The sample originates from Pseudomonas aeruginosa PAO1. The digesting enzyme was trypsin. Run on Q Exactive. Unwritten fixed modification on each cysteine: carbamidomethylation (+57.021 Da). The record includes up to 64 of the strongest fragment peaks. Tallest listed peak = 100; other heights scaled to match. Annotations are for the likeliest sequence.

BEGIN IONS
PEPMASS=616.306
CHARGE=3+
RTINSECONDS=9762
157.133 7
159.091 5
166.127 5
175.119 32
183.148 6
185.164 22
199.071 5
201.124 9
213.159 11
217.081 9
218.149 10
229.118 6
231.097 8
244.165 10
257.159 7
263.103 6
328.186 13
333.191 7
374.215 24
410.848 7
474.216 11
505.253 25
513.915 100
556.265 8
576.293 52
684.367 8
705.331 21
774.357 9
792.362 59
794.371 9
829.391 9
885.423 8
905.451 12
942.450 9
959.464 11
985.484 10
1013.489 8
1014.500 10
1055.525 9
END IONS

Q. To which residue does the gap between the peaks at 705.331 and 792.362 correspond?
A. Gap: 87.031 | Match: serine (S) | Residue mass: 87.032

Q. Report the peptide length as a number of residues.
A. The peptide has 18 residues.

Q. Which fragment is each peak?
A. 175.12 is y1+, 185.16 is a2+, 199.07 is internal SE-H2O, 201.12 is internal LS, 213.16 is b2+, 217.08 is internal SE, 229.12 is internal LD, 328.19 is b3+, 374.22 is y3+, 505.25 is y4+, 576.29 is y5+, 705.33 is y6+, 774.36 is y7-H2O+, 792.36 is y7+, 829.39 is b9+, 905.45 is y8+

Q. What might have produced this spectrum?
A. VLDIGCGGGILSEAMAQR 90%

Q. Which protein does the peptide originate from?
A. Ubiquinone biosynthesis O-methyltransferase (ubiG, Q9HZ63), residues 51 to 68.

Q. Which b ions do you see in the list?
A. b2, b3 and b9.